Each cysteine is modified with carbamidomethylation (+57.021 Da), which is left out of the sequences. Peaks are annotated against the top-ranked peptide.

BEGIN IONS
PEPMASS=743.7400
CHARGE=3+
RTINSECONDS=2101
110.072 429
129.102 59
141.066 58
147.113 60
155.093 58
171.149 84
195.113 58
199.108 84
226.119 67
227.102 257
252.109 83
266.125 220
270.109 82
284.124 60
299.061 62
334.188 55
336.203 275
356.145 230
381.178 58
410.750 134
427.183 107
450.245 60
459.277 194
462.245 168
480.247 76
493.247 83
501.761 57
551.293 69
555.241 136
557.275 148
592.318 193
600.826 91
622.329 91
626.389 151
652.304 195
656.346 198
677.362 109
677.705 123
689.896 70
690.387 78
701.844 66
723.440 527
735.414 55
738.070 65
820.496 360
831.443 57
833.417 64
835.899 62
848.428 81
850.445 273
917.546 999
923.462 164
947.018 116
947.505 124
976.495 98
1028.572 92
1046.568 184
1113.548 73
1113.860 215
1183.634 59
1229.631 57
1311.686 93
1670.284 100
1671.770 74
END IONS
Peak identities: 147.113 is y1 +K, 626.389 is y6, 723.440 is y7 +P, 820.496 is y8 +P, 410.750 is y8(2+), 917.546 is y9 +P, 459.277 is y9(2+), 689.896 is y13(2+), 947.018 is y18(2+), 677.362 is y19(3+) +H, 336.203 is b3 +VVH, 450.245 is b4 +N, 551.293 is b5 +T, 622.329 is b6 +A, 735.414 is b7 +L, 850.445 is b8 +D, 947.505 is b9 +P, 1046.568 is b10 +V, 1183.634 is b11 +H, 592.318 is b11(2+), 1311.686 is b12 +Q, 656.346 is b12(2+), 129.102 is y1-18, 833.417 is b8-17, 976.495 is b19-17(2+), 171.149 is a2, 195.113 is PP internal, 226.119 is QP internal, 252.109 is HN internal, 266.125 is HQ internal, 334.188 is PVH internal, 462.245 is PVHQ internal, 110.072 is H immonium
Peptide call: VVHNTALDPVHQPPPPPATLK isolated at M+1
Probability: 90%
Chemical formula: C102H162N28O28
Calculated mass: 2227.2113 Da
Share of listed intensity explained: 65%
Bond coverage: 15 of 20
Protein match: BRD4-interacting chromatin-remodeling complex-associated protein (BICRA, Q9NZM4)
Measured neutral mass: 2228.198 Da (M+1 peak)
Order not fixed by the main ion series: P16-L20

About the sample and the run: This one is from Homo sapiens. Enzymatic digestion was performed using trypsin. Fragmented using HCD.